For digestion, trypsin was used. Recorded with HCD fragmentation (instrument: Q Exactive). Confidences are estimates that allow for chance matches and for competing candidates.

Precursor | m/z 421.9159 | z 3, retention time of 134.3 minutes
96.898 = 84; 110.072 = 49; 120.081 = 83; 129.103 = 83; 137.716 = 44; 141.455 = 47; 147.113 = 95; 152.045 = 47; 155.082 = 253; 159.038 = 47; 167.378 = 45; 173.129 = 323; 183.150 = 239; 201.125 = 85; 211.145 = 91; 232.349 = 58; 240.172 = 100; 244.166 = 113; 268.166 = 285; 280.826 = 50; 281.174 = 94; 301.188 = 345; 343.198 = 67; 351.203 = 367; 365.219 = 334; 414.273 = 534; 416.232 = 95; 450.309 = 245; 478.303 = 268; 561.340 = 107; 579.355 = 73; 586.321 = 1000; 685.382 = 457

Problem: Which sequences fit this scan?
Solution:
- PLPGITVGDIGPK (confidence 99%)

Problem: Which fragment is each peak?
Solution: 129.103 is y1-H2O, 147.113 is y1, 155.082 is internal-PG, 173.129 is internal-TV-CO, 183.150 is a2, 201.125 is internal-TV, 211.145 is b2, 244.166 is y2, 268.166 is internal-LPG, 301.188 is y3, 343.198 is y7++, 365.219 is b4, 414.273 is y4, 450.309 is a5, 478.303 is b5, 561.340 is b6-H2O, 579.355 is b6, 586.321 is y6

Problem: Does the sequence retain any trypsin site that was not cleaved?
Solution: None were missed.

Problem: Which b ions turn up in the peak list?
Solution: b2, b4, b5 and b6.